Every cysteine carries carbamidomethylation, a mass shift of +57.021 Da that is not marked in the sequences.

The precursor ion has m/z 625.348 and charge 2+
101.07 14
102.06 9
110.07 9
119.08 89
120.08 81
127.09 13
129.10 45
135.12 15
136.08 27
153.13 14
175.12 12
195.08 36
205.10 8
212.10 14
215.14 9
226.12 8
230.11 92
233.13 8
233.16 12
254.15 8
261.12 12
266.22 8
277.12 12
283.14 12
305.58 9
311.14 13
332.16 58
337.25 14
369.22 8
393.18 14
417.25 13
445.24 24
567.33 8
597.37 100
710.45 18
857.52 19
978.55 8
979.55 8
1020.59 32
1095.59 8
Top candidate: TQYFIPYAIK[+6.0201], probability 0.99
Modifications: a heavy SILAC label on K10 | Calculated mass: 1248.6850 Da | Backbone bonds with an ion: 7 of 9 | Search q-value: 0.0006 | Protein: Collagen alpha-1(X) chain (Col10a1, Q05306) | Location: 40-49 | Protein's organism: Mus musculus | Precursor neutral mass: 1248.681 Da | Stretches of unproven order: T1-Q2, P6-Y7
Fragment matches:
| m/z | ion |
|---|---|
| 101.07 | imm(Q) |
| 120.08 | imm(F) |
| 135.12 | y1-H2O |
| 136.08 | imm(Y) |
| 153.13 | y1 |
| 212.10 | b2-H2O |
| 230.11 | b2 |
| 233.13 | internal PY-CO |
| 261.12 | internal PY |
| 266.22 | y2 |
| 283.14 | internal YF-CO |
| 311.14 | internal YF |
| 332.16 | internal PYA |
| 337.25 | y3 |
| 393.18 | b3 |
| 445.24 | internal IPYA |
| 597.37 | y5 |
| 710.45 | y6 |
| 857.52 | y7 |
| 1020.59 | y8 |

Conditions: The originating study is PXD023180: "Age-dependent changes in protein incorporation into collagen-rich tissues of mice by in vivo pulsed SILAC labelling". Organism: Mus musculus. Experimental condition: treatment: pulsed SILAC heavy lysine diet. Cleaved with trypsin. Note that fragmentation was by HCD.